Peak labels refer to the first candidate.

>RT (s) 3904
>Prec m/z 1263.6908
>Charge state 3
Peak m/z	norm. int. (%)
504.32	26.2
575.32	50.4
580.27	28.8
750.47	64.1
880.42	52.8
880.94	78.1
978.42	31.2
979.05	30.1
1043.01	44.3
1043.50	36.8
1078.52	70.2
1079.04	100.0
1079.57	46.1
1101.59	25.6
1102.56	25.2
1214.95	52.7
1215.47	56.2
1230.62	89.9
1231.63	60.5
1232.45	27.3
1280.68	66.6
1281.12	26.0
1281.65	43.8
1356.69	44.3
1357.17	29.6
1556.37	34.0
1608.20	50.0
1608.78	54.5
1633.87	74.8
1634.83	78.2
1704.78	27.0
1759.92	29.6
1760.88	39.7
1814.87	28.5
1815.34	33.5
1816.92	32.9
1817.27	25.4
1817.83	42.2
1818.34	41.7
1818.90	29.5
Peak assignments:
504.32: b2+
575.32: b3+
580.27: y2+
750.47: y4+
880.42: b12++
978.42: b14++
1043.01: b15++
1079.04: b16++
1101.59: b9+
1214.95: b28+++
1230.62: b10+
1231.63: b10+ M+1
1280.68: y9+
1356.69: b22++
1608.20: y26++
1633.87: y13+
1634.83: y13+ M+1
1704.78: y14+
1759.92: b12+
1760.88: b12+ M+1
Ranking:
* [TMTpro]-AQAPAASAEEPK[TMTpro]PVEAPAANSDQTVAVK[TMTpro]E (confidence 0.90)
Modifications: a TMTpro tag on the N-terminus, a TMTpro tag on K12 and a TMTpro tag on K28
Theoretical neutral mass: 3788.0414 Da
Mass error: +2.4 ppm
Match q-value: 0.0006
Observed mass: 3788.051 Da

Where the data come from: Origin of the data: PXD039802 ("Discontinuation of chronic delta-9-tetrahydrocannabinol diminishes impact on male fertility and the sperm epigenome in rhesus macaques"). Biological source: Macaca mulatta. The sample: run type: fraction series; material: seminal fluid; mixed conditions: pre-THC, moderate THC, heavy THC and post-discontinuation samples plus pooled reference. Cleavage enzyme: trypsin. The instrument used was Orbitrap Fusion. MS2 resolution: low (0.5 m/z tolerance).